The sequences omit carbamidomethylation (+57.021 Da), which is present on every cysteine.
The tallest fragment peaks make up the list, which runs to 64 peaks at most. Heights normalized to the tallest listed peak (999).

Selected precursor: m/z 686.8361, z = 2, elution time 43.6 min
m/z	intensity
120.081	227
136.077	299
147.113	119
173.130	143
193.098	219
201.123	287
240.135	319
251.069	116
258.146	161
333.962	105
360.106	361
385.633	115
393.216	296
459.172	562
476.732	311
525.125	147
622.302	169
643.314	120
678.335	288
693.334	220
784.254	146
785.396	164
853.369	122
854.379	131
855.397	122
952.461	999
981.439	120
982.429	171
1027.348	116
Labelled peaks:
136.077	immonium Y
147.113	y_1
173.130	a_2
201.123	b_2
240.135	b_3-18
258.146	b_3
476.732	y_8^2
622.302	y_5-17
678.335	p-17^2
855.397	y_7
952.461	y_8
Putative IDs:
  LSGYPTDSELYK, 85%
  another sequence or form, 15%
Modifications: none | Chemical formula: C62H93N13O22 | Mass error: +1.3 ppm | Bonds covered: 5 of 11 | Neutral mass: 1371.658 Da | Termini: one end was not made by the enzyme

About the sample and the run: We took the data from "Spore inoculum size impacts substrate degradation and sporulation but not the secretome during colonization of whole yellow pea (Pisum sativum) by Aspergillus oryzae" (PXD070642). Organisms in this study: Lathyrus oleraceus and Aspergillus oryzae RIB40. Experimental condition: material: aqueous extract of colonized pea; time: 7 days; medium: whole yellow pea (solid-state fermentation). Digestion was done with trypsin. Data were collected on Orbitrap Exploris 480.